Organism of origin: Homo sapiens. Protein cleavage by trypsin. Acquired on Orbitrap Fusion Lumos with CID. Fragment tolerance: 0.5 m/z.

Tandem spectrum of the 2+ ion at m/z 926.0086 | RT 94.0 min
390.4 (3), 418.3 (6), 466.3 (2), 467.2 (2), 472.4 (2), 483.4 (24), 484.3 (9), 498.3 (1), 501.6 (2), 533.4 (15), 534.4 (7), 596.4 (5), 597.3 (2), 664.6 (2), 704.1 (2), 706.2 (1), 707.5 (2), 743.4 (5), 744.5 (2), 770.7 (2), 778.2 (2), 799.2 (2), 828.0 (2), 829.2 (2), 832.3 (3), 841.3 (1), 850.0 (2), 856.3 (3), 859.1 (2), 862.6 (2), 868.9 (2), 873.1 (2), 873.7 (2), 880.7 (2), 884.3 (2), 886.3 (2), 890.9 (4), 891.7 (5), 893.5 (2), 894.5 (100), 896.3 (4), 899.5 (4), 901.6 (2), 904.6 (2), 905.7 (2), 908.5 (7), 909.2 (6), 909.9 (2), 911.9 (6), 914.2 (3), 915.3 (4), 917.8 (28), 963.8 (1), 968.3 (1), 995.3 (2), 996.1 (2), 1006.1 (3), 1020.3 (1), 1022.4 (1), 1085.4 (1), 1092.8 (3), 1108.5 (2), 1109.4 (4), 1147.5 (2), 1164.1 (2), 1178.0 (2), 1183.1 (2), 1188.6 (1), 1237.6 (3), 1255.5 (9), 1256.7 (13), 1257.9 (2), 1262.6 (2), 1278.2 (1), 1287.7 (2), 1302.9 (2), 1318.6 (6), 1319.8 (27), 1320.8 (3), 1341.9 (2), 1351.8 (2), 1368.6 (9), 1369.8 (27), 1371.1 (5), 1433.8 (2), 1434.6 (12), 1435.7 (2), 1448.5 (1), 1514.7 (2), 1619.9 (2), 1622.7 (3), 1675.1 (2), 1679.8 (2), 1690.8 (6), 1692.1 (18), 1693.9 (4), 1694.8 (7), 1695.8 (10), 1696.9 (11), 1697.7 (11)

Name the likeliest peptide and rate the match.
[+304.2071]-LDGNQYLFLPPNR
Confidence: 99%

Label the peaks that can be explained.
483.4: y4, 596.4: y5, 743.4: y6, 1318.6: y11, 1433.8: y12, 418.3: b1, 533.4: b2, 832.3: b5, 1255.5: b8, 1368.6: b9, 466.3: y4-NH3, 1237.6: b8-H2O, 390.4: a1, 484.3: y4 isotope, 534.4: b2 isotope, 597.3: y5 isotope, 744.5: y6 isotope

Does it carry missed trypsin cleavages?
Count: 0.

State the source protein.
NAD-dependent protein deacetylase sirtuin-1 (SIRT1, Q96EB6), residues 637 to 649.

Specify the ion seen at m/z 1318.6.
That peak, m/z 1318.6, is y11: the last 11 residues (GNQYLFLPPNR), charge 1+.

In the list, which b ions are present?
b1, b2, b5, b8 and b9.